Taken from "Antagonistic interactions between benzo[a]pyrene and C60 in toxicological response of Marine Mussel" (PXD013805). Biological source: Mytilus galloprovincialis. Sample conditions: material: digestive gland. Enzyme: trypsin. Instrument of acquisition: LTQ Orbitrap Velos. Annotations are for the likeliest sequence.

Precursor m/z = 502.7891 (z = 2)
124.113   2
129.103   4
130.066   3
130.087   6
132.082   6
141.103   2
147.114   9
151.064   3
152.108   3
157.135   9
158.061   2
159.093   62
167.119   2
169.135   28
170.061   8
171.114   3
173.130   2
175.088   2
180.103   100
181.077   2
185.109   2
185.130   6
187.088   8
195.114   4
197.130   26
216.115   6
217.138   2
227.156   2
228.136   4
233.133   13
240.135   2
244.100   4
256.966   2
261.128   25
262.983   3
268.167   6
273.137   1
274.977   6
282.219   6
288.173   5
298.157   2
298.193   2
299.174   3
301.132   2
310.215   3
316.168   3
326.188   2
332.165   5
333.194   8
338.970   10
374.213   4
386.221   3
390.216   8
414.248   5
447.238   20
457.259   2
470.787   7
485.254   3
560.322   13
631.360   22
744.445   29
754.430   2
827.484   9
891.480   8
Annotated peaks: 147.114 y1, 333.194 y2, 390.216 y3, 447.238 y4, 560.322 y5, 631.360 y6, 744.445 y7, 891.480 y8, 261.128 b2, 374.213 b3, 129.103 y1-18, 130.087 y1-17, 316.168 y2-17, 827.484 y8-64, 197.130 b2-64, 310.215 b3-64, 233.133 a2, 470.787 p-64^2, 157.135 internal-IA-28, 171.114 internal-IG, 185.130 internal-IA, 228.136 internal-IGG, 299.174 internal-AIGG, 301.132 internal-GGW, 332.165 internal-M[+15.9949]IA, 159.093 immonium W
Sequences that fit:
  IM[+15.9949]IAIGGWK, 0.99
Mods: oxidation on M2
Chemical formula: C47H77N11O11S
Calculated mass: 1003.5525 Da
Mass error: +11.1 ppm
Explained intensity: 55%
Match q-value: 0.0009
From protein: Chitinase (MGAL_10B011219, A0A8B6E560)
Species: Mytilus galloprovincialis
Measured neutral mass: 1003.564 Da